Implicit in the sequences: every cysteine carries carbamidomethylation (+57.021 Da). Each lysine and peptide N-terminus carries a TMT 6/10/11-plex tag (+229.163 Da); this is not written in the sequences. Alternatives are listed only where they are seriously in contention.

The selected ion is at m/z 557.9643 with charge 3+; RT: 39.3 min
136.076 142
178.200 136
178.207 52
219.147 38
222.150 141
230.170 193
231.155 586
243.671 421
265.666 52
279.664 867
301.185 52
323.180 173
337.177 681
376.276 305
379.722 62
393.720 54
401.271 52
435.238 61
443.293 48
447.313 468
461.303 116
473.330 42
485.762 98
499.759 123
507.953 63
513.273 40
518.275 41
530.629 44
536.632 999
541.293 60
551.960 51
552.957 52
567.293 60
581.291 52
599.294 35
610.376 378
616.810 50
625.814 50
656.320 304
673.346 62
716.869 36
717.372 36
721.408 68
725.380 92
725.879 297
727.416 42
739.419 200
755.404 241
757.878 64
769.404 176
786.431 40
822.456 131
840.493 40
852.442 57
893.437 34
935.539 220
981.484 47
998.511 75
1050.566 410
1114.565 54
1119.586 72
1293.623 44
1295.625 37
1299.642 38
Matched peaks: 376.276 y1 +K; 447.313 y2 +A; 610.376 y3 +Y; 739.419 y4 +E; 1114.565 y7 +DLM(ox); 443.293 b2 +GR; 222.150 b2^2; 279.664 b3^2 +N(deam); 673.346 b4 +D; 337.177 b4^2; 786.431 b5 +L; 393.720 b5^2; 721.408 y4-18; 822.456 y5-64; 935.539 y6-64; 1050.566 y7-64; 541.293 b3-17; 656.320 b4-17; 769.404 b5-17; 998.511 b7-64; 536.632 p-64^3; 551.960 p-18^3; 136.076 imm. Y; 230.170 cleaved tag
Leading candidate: GRN(deam)DLM(ox)EYAK [99%]
Chemical formula: C66[13C]8H120N16[15N]2O23S; Theoretical neutral mass: 1670.8704 Da; Matched intensity: 62%; Bonds covered: 8 of 9; Organism: Mus musculus; Neutral mass: 1670.871 Da

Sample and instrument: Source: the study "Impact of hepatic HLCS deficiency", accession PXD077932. In terms of species, the sample is from Mus musculus. Experimental condition: run type: fraction series; material: liver; genotype: Hlcs floxed; time: 24 h fasted; tmt mix: eGFP-injected control and iCre-injected Hlcs liver knockout; fraction: 19. For digestion, trypsin was used. Data were collected with HCD fragmentation on Orbitrap Fusion Lumos.